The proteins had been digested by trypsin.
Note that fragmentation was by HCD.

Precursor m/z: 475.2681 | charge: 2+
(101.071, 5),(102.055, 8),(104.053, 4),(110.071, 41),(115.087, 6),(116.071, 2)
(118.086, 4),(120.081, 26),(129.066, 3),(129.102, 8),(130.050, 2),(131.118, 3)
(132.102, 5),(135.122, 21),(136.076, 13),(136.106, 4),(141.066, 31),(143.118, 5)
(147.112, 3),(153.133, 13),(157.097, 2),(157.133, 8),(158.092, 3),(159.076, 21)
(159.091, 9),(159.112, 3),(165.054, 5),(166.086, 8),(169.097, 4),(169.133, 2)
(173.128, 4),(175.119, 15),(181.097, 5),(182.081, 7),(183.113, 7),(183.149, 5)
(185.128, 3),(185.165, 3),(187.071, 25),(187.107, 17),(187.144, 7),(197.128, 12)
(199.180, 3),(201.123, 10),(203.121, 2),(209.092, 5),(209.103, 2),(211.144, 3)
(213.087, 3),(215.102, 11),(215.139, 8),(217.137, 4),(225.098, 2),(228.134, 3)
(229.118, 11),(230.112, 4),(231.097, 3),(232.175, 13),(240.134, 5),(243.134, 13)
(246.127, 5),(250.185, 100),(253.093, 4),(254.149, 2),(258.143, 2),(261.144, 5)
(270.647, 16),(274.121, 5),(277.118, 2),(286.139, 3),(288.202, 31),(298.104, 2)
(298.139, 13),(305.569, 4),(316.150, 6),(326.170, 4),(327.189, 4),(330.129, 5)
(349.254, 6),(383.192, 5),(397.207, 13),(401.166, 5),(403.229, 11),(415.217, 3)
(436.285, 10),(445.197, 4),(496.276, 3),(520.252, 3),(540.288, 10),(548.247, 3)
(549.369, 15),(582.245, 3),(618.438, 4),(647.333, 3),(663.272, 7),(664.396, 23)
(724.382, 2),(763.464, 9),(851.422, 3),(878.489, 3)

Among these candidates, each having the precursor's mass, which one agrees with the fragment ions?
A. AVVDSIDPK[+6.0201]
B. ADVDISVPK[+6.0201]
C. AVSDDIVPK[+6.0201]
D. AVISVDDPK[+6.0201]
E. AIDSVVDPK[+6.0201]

Result: B, ADVDISVPK[+6.0201]. The b and y ion matches total 3 for A, 11 for B, 5 for C, 3 for D and 4 for E.

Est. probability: 99%
Peak assignments: y1-H2O (135.122); y1-NH3 (136.106); y1 (153.133); a2 (159.076); b2 (187.071); y2-H2O (232.175); y2 (250.185); a3 (258.143); b3 (286.139); internal-DIS-H2O (298.139); internal-DIS (316.150); internal-DVD (330.129); y3 (349.254); b4 (401.166); internal-VDIS (415.217); y4 (436.285); y5 (549.369); y6 (664.396); y7 (763.464); y8 (878.489)